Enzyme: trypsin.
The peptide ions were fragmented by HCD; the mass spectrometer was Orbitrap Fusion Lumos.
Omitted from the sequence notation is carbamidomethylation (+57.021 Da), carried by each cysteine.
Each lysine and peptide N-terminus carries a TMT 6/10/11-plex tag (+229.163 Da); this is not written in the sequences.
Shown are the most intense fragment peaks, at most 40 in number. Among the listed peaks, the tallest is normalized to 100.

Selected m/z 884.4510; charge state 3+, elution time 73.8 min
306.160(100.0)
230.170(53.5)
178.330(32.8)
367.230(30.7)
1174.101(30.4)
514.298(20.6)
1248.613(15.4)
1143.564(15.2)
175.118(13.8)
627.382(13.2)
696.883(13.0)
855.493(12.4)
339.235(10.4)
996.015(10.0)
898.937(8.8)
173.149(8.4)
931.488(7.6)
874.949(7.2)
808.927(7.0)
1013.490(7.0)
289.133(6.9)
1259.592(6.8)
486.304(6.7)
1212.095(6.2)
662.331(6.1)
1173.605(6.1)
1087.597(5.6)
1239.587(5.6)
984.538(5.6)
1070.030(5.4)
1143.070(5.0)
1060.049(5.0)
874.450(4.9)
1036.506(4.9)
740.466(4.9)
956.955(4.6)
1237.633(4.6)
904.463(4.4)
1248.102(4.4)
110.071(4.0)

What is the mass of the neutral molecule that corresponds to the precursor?
The calculation (m/z − 1.00728) × 3 returns 2650.331 Da.

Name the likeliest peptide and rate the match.
HFILDECDKMLEQLDMR (very strong, 99%)

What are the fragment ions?
110.071  imm(H)
175.118  y1+
230.170  intact tag
289.133  y2-NH3+
306.160  y2+
339.235  a1+
367.230  b1+
486.304  a2+
514.298  b2+
627.382  b3+
662.331  y5+
696.883  y9++
740.466  b4+
808.927  b9++
855.493  b5+
874.450  b10++
874.949  b10++ isotope
898.937  y12++
904.463  y7+
984.538  b6+
1143.070  y16++
1173.605  b15++
1259.592  b8+